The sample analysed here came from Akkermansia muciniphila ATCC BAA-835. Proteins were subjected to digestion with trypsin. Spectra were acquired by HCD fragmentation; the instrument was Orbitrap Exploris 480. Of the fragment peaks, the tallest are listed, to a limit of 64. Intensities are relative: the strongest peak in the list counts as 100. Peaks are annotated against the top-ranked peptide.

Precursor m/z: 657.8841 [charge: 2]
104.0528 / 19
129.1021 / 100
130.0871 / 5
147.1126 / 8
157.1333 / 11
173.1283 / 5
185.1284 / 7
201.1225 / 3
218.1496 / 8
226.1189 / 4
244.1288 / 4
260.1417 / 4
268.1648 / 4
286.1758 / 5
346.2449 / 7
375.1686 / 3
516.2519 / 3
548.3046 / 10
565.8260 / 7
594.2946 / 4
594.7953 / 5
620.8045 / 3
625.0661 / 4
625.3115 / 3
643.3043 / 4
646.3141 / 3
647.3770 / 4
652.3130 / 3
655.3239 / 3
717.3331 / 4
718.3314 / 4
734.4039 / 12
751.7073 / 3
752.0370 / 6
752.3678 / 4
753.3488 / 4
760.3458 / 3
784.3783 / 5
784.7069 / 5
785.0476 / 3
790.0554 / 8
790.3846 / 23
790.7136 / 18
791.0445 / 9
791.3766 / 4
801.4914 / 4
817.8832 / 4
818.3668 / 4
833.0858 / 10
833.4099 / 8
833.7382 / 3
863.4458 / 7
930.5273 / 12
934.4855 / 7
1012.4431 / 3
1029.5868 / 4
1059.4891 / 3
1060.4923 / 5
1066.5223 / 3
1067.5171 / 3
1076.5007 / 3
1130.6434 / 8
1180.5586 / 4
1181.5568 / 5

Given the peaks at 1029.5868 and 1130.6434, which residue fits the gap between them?
The gap is 101.0566, which matches threonine (T), residue mass 101.0477.

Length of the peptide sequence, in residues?
12 residues long.

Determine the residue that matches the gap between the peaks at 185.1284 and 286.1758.
A gap of 101.0474 fits threonine (T), residue mass 101.0477.

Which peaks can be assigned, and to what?
y1 147.1126
y2 218.1496
y7 801.4914
y8 930.5273
y9 1029.5868
y10 1130.6434
y10++ 565.8260
b2 185.1284
b3 286.1758
y1-H2O 129.1021
y1-NH3 130.0871
y2-NH3 201.1225
b3-H2O 268.1648
b6-H2O 625.3115
a2 157.1333

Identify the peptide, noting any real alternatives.
1. AITVEEVNKLAK	confident, 98%

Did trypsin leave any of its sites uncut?
Yes, 1: after K9.